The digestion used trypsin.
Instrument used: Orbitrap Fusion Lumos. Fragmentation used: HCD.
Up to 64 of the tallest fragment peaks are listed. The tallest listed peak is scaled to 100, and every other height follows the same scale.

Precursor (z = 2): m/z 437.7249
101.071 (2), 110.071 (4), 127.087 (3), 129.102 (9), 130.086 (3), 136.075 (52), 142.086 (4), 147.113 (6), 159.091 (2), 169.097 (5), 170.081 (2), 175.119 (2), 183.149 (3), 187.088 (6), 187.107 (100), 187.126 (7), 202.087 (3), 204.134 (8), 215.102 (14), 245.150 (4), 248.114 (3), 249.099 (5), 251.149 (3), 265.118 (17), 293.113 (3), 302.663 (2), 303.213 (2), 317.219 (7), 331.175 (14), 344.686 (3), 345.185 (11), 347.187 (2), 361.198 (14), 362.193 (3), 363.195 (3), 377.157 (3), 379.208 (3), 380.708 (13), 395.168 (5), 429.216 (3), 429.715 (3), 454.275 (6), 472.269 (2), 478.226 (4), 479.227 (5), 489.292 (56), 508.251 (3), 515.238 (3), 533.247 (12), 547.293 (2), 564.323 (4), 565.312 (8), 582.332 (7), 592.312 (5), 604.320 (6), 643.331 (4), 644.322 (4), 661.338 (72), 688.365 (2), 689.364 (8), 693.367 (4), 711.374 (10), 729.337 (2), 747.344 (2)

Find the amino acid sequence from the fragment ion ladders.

A neutral mass of 873.435 Da follows from the precursor at m/z 437.7249 with charge 2+.

From a start of water plus a proton (19.018), the y ions read from the C-terminal end:
y1 147.113: +128.095 = K
y2 204.134: +57.021 = G
y3 317.219: +113.085 = L/I
y4 454.275: +137.056 = H
y5 582.332: +128.057 = Q
y6 711.374: +129.042 = E
Subtract the last y ion from the whole peptide (MH+): 163.07 = Y

The peptide matched here is YEQHLGK; its mass is calculated as 873.434 Da. These steps cannot tell L from I.

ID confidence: confident
Fragment matches: 101.071 [Q immonium]; 110.071 [H immonium]; 129.102 [y1-18]; 130.086 [y1-17]; 136.075 [Y immonium]; 147.113 [y1]; 187.107 [y2-17]; 204.134 [y2]; 251.149 [HL internal]; 265.118 [a2]; 293.113 [b2]; 317.219 [y3]; 347.187 [y6-18^2+]; 377.157 [EQH-18 internal]; 379.208 [QHL internal]; 395.168 [EQH internal]; 429.216 [parent-17^2+]; 454.275 [y4]; 508.251 [EQHL internal]; 565.312 [y5-17]; 582.332 [y5]; 693.367 [y6-18]; 711.374 [y6]